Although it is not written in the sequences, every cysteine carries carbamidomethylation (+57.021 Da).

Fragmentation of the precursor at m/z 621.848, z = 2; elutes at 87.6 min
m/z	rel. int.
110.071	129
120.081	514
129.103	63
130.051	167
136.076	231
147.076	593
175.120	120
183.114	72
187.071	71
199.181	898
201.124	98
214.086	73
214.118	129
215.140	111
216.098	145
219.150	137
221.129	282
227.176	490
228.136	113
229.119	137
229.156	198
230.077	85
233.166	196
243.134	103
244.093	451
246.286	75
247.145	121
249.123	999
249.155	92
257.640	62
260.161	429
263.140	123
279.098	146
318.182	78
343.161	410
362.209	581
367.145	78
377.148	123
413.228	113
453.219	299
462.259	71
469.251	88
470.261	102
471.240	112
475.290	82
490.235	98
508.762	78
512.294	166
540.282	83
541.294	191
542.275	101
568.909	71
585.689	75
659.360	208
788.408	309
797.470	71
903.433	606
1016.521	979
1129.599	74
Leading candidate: ILLDEFVTHR [confident]
Mods: none | Calculated monoisotopic mass: 1241.6768 Da | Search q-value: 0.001 | Measured neutral mass: 1241.681 Da | Stretches of unproven order: T8-H9
Peak assignments:
- 175.120: y1
- 413.228: y3
- 512.294: y4
- 659.360: y5
- 788.408: y6
- 903.433: y7
- 1016.521: y8
- 508.762: y8++
- 1129.599: y9
- 227.176: b2
- 199.181: a2
- 110.071: imm H
- 120.081: imm F

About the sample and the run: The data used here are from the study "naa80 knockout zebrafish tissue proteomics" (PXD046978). The sample was taken from Danio rerio. The proteins had been digested by trypsin. Spectra from Orbitrap Exploris 480, fragmentation method HCD.